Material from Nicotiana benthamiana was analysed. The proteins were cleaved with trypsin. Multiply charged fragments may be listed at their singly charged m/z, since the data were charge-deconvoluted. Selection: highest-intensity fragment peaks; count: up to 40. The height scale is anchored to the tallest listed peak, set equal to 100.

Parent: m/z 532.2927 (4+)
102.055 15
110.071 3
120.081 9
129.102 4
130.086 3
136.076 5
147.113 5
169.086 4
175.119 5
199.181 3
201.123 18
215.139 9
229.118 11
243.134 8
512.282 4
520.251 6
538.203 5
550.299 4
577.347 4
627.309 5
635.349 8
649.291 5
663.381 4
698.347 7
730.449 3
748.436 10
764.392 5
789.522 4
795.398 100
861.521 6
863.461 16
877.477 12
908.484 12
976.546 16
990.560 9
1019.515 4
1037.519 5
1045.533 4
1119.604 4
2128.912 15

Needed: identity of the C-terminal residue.
Lysine [K].

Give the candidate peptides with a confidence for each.
VEIAHIAELIELPADHVEK
ID confidence: almost certain
Close rivals: none found

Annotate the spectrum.
y1 147.11
y4 512.28
y5 627.31
y6 698.35
y7 795.40
y8 908.48
y9 1037.52
b2 229.12
b5 550.30
b6 663.38
b8 863.46
b9 976.55
y1-H2O 129.10
y1-NH3 130.09
y9-H2O 1019.52
a2 201.12
internal-EI-CO 215.14
internal-EI 243.13
internal-PADHV 520.25
internal-PADHVE 649.29
immonium E 102.06
immonium H 110.07

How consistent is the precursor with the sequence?
A theoretical m/z of 532.2928 puts the error at -0.1 ppm.

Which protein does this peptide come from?
26S proteasome non-ATPase regulatory subunit 11 homolog (LOC104237578, A0A1U7XT32, Nicotiana sylvestris), residues 363 to 381; the same sequence is also encoded elsewhere (other genes: 2).

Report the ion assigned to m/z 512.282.
Identity of m/z 512.282: y4 - the last 4 residues (HVEK), charge 1+.

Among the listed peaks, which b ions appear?
b2, b5, b6, b8 and b9.